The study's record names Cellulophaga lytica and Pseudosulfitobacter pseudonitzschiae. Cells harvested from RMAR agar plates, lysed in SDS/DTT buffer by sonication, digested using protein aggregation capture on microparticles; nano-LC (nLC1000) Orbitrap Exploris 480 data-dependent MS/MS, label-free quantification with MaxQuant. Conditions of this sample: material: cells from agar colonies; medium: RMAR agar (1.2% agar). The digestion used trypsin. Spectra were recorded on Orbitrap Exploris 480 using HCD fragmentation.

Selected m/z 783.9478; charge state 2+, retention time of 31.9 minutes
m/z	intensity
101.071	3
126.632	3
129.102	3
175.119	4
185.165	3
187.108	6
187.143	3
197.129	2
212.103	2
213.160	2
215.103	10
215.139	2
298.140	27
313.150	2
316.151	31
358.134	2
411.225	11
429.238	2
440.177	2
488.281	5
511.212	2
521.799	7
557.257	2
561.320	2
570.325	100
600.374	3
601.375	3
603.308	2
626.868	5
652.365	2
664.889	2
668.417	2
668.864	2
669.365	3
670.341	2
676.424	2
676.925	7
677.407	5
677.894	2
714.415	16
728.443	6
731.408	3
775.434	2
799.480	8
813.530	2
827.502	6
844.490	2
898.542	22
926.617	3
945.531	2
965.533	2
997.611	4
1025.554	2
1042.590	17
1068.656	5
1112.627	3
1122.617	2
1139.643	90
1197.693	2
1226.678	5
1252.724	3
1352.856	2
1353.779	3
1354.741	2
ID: LVQNDVALPETLVR (90%)
Mods: none
Molecular formula: C69H119N19O22
Error: +2.1 ppm
Matched intensity: 15%
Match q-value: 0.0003
Species: Cellulophaga lytica
Observed mass: 1565.881 Da
Specificity: one end was not made by the enzyme
Peak annotations: 101.071 imm. Q; 175.119 y_1; 185.165 a_2; 213.160 b_2; 668.864 y_12-H2O²⁺; 669.365 b_6; 714.415 y_6; 775.434 prec-NH3²⁺; 827.502 y_7; 898.542 y_8; 997.611 y_9; 1112.627 y_10; 1226.678 y_11; 1354.741 y_12